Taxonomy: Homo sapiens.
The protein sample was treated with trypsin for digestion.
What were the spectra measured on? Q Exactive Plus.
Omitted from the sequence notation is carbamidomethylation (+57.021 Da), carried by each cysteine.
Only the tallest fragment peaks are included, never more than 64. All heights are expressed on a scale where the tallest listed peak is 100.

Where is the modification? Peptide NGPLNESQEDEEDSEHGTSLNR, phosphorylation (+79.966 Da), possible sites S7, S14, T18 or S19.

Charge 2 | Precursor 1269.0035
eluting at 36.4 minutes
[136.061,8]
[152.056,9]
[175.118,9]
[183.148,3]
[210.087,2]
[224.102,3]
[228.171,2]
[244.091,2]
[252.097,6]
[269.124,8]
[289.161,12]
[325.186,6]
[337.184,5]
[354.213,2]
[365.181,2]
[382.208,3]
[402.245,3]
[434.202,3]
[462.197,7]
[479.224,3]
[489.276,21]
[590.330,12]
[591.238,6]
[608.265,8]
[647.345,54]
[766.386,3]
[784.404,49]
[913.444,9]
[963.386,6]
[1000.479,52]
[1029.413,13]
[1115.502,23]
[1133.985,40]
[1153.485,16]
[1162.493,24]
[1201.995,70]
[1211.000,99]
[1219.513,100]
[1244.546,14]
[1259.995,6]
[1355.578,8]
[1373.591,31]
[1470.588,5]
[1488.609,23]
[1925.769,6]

Result: site S7, NGPLNES[Phospho]QEDEEDSEHGTSLNR. What is seen for y9 at 1000.479, y10 at 1115.502 and y12 at 1373.591 fits S7 and does not fit S14. With the modification on S7 there is a fit to y6 at 647.345, y7 at 784.404 and y9 at 1000.479; with it on T18 there is not. Checked against y6 at 647.345, y7 at 784.404 and y9 at 1000.479: S7 fits, no fit for S19.

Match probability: 99%
Fragment assignments: y1 (175.118); y2 (289.161); y3 (402.245); y4 (489.276); y5 (590.330); y6 (647.345); y7 (784.404); y8 (913.444); y9 (1000.479); y10 (1115.502); y11 (1244.546); y12 (1373.591); y13 (1488.609); b3 (269.124); b4 (382.208); y7-H2O (766.386); y12-H2O (1355.578); y18-H3PO4^2 (1029.413); b3-NH3 (252.097); b4-NH3 (365.181); b5-NH3 (479.224); b6-NH3 (608.265); a4 (354.213); precursor-H2O^2 (1259.995); internal NE (244.091); internal PLN (325.186)